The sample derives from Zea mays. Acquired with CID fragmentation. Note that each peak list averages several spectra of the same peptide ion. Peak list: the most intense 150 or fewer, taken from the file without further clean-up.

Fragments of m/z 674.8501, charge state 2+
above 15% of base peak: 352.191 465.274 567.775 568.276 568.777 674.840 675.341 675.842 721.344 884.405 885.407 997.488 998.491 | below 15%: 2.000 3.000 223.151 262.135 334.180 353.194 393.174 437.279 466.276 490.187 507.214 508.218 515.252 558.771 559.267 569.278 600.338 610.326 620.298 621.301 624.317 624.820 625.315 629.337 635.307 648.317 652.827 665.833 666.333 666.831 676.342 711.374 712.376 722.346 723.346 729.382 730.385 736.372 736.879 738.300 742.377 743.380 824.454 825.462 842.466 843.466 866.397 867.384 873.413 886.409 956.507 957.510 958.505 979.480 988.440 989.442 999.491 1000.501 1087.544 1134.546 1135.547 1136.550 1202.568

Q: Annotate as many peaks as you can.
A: 262.135 -> y2; 393.174 -> y3; 507.214 -> y4; 620.298 -> y5; 721.344 -> y6; 884.405 -> y7; 997.488 -> y8; 1134.546 -> y9; 567.775 -> y9^2; 624.317 -> y10^2; 352.191 -> b3; 465.274 -> b4; 729.382 -> b6; 842.466 -> b7; 956.507 -> b8; 1087.544 -> b9; 1202.568 -> b10; 490.187 -> y4-NH3; 866.397 -> y7-H2O; 867.384 -> y7-NH3; 979.480 -> y8-H2O; 558.771 -> y9-H2O^2; 559.267 -> y9-NH3^2; 334.180 -> b3-H2O; 610.326 -> b5-H2O; 711.374 -> b6-H2O; 824.454 -> b7-H2O; 437.279 -> a4; 665.833 -> precursor-H2O^2; 666.333 -> precursor-NH3^2; 674.840 -> precursor^2; 515.252 -> internal HLYT; 353.194 -> b3 13C; 466.276 -> b4 13C; 508.218 -> y4 13C; 568.276 -> y9^2 13C; 568.777 -> y9^2 13C2; 569.278 -> y9^2 13C3; 621.301 -> y5 13C; 624.820 -> y10^2 13C; 625.315 -> y10^2 13C2; 666.831 -> precursor-NH3^2 13C; 675.341 -> precursor^2 13C; 675.842 -> precursor^2 13C2; 676.342 -> precursor^2 13C3; 712.376 -> b6-H2O 13C; 722.346 -> y6 13C; 723.346 -> y6 13C2; 730.385 -> b6 13C; 825.462 -> b7-H2O 13C; 843.466 -> b7 13C; 885.407 -> y7 13C; 886.409 -> y7 13C2; 957.510 -> b8 13C; 958.505 -> b8 13C2; 998.491 -> y8 13C; 999.491 -> y8 13C2; 1000.501 -> y8 13C3; 1135.547 -> y9 13C; 1136.550 -> y9 13C2

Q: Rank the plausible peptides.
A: TLHLYTLNMDK (almost certain)

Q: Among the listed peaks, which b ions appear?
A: b3, b4, b6, b7, b8, b9 and b10.

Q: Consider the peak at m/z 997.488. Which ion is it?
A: Assignment for m/z 997.488: y8, i.e. the last 8 residues (LYTLNMDK), charge 1+.

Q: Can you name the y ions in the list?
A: y2, y3, y4, y5, y6, y7, y8, y9 and y10.

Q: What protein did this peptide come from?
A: Methylenetetrahydrofolate reductase (NADH) 1 (Q9SE94), residues 281 to 291.